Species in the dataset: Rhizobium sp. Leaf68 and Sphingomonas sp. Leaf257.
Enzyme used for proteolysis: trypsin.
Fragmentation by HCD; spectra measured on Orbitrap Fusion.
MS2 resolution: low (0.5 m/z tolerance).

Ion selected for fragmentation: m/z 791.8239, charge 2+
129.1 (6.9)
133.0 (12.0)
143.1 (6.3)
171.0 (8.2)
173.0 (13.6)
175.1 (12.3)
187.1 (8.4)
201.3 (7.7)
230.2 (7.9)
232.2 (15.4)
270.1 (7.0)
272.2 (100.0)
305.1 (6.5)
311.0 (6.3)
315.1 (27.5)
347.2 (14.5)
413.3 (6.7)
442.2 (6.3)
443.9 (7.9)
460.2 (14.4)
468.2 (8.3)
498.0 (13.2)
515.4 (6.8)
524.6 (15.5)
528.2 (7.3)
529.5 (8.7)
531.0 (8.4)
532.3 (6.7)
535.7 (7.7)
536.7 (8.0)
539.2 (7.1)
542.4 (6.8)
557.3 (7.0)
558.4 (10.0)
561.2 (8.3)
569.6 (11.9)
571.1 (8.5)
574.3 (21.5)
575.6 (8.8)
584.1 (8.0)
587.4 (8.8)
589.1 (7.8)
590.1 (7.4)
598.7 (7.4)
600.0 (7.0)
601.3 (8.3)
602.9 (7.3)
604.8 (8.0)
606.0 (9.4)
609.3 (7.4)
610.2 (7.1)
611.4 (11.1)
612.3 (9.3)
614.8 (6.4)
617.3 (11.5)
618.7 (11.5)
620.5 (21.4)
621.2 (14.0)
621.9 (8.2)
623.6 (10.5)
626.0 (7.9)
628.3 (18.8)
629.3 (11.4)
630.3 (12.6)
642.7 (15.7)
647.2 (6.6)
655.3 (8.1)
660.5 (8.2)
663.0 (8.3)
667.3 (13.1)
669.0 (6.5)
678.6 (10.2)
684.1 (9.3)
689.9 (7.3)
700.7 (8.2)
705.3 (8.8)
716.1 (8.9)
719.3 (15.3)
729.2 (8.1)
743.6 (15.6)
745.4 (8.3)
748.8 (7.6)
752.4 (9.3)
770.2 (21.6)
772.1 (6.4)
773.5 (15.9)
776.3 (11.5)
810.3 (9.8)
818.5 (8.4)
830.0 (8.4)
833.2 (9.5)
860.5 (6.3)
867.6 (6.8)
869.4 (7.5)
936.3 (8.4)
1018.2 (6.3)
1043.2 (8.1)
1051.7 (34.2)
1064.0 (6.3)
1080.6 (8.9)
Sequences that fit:
* (carb)-EGIC(cam)GSC(cam)AMNIDGR 90%
Modifications: carbamylation on the N-terminus, carbamidomethylation on C4 and carbamidomethylation on C7
Theoretical neutral mass: 1581.6334 Da
Matched intensity: 17%
Measured neutral mass: 1581.633 Da
Order not fixed by the main ion series: I3-C4, G5-S6
Peak assignments:
b1	173.0
y1	175.1
b2	230.2
y2	232.2
a3	315.1
y3	347.2
y4-H2O	442.2
y4	460.2
y5-NH3	557.3
y5	574.3
b6	647.2
y6	705.3
y7	776.3
y8	936.3
y10	1080.6